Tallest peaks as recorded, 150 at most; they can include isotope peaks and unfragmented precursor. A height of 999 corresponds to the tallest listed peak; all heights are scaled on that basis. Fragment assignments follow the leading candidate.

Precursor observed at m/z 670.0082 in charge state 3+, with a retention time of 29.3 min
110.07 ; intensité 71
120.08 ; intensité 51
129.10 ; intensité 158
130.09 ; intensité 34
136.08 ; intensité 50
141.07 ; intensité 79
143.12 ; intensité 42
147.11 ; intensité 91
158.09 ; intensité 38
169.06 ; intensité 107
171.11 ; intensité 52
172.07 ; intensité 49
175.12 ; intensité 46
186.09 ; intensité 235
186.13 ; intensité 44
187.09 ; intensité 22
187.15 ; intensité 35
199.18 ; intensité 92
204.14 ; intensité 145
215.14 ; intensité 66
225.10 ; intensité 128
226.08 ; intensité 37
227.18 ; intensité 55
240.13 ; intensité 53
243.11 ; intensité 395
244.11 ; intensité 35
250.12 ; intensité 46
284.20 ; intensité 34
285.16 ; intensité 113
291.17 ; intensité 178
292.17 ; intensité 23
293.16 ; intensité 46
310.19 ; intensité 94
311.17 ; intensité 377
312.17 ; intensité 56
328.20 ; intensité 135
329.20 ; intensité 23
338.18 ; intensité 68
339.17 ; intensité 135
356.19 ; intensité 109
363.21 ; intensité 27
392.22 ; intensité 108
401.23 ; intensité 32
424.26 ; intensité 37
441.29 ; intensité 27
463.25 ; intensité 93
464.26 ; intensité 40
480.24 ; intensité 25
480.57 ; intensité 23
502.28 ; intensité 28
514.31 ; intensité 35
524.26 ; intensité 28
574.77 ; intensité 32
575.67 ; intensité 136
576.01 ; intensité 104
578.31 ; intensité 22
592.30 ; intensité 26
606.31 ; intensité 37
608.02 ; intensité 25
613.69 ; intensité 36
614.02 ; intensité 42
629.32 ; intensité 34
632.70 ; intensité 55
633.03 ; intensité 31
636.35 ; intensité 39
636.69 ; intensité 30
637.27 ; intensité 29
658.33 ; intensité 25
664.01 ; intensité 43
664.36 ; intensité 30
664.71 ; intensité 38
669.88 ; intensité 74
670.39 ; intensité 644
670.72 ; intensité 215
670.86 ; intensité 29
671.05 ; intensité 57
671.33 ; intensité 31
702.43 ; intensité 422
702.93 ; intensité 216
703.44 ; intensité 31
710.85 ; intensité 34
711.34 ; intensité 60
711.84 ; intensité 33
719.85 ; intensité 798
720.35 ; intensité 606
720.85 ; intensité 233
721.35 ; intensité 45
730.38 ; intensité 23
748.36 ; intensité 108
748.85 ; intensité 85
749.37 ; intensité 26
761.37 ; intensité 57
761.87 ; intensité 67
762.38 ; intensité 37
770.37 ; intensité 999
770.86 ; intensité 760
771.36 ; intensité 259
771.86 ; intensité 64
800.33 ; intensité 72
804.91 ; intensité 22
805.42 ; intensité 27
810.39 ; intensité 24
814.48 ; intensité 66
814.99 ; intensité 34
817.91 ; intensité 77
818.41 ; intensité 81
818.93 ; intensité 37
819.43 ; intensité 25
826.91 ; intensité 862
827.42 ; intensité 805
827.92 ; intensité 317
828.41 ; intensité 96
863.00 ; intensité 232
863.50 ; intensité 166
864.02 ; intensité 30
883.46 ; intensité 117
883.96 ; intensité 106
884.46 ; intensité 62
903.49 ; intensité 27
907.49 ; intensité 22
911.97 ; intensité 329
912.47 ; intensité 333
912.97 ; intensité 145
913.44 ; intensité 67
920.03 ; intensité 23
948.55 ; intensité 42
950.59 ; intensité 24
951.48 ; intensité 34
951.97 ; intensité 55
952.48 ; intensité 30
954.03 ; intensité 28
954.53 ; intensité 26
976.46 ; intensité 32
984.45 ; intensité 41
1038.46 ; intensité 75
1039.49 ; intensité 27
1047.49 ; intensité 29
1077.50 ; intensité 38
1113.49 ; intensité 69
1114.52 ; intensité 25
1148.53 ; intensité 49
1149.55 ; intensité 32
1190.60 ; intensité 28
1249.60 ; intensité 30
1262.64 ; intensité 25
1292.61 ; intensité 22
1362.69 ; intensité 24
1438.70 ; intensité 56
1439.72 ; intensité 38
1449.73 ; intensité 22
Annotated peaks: y1 +K at 147.11, y2 +G at 204.14, y3 +S at 291.17, y4 +T at 392.22, y5 +A at 463.25, y6 +E at 592.30, y10 at 1038.46, y13 +PFR at 1438.70, y13^2 at 719.85, y14^2 +T at 770.37, y15^2 +I at 826.91, y16^2 +L at 883.46, y17^2 +G at 911.97, b2 +AN at 186.09, b3 +G at 243.11, b4 +L at 356.19, y1-H2O at 129.10, y1-NH3 at 130.09, y2-H2O at 186.13, y14-H2O^2 at 761.37, y15-H2O^2 at 817.91, b2-NH3 at 169.06, b3-H2O at 225.10, b3-NH3 at 226.08, b4-H2O at 338.18, b4-NH3 at 339.17, a2 at 158.09, a4 at 328.20, parent-H2O^3 at 664.01, GL-CO internal at 143.12, GL internal at 171.11, NG internal at 172.07, IT-CO internal at 187.15, LI-CO internal at 199.18, IT internal at 215.14, LI internal at 227.18, NGL internal at 285.16, PFR internal at 401.23, TPFR internal at 502.28, immonium F at 120.08, b2 13C at 187.09, b3 13C at 244.11, a4 13C at 329.20, y5 13C at 464.26, y13^2 13C at 720.35, y13^2 13C2 at 720.85, y13^2 13C3 at 721.35, y15-H2O^2 13C at 818.41, y15^2 13C at 827.42, y15^2 13C2 at 827.92, y15^2 13C3 at 828.41, y16^2 13C at 883.96, y16^2 13C2 at 884.46, y17^2 13C at 912.47, y17^2 13C2 at 912.97
Rank 1: ANGLITPFRPMSMEATSGK
Conf.: 0.99
Calculated mass: 2006.9918 Da
Mass error: +5.5 ppm
Intensity explained: 57%
Protein: S-adenosylmethionine synthase (mat, P0CW63)
Protein's organism: Methanococcus maripaludis
Residues whose order the peaks leave open: A1-N2, P7-R9, P10-M13

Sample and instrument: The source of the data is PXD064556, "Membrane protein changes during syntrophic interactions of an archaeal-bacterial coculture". The study's record names Nitratidesulfovibrio vulgaris str. Hildenborough and Methanococcus maripaludis S2. The sample: material: whole cells; medium: CCMA medium, anaerobic, 37 °C; time: stationary phase. The peptides result from digestion with trypsin. Instrument: Orbitrap Exploris 480 (fragmentation by HCD).